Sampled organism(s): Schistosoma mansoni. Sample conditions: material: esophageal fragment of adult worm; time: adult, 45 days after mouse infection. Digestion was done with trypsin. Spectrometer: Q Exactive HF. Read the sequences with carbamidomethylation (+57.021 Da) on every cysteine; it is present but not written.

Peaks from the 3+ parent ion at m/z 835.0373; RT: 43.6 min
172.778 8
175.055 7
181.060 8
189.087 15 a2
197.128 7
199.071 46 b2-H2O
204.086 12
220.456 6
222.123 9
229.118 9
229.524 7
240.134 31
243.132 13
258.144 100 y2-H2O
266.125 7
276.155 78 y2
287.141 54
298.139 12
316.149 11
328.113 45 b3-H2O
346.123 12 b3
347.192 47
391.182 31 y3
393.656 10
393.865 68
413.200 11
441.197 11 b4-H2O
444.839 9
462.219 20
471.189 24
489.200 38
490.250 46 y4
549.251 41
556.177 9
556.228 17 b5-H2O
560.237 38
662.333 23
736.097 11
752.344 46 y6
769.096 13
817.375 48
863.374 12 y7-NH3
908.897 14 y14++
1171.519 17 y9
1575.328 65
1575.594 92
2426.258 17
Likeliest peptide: ESEIDLHQDQHYQQFDVDEK
Confidence: probable, 90%
Error: -1.4 ppm
Share of listed intensity explained: 38%
Bond coverage: 7 of 19
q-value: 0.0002
Protein: Erythrocyte membrane protein, putative (A0A5K4F7L8)
Residues: 1766-1785
Precursor neutral mass: 2502.090 Da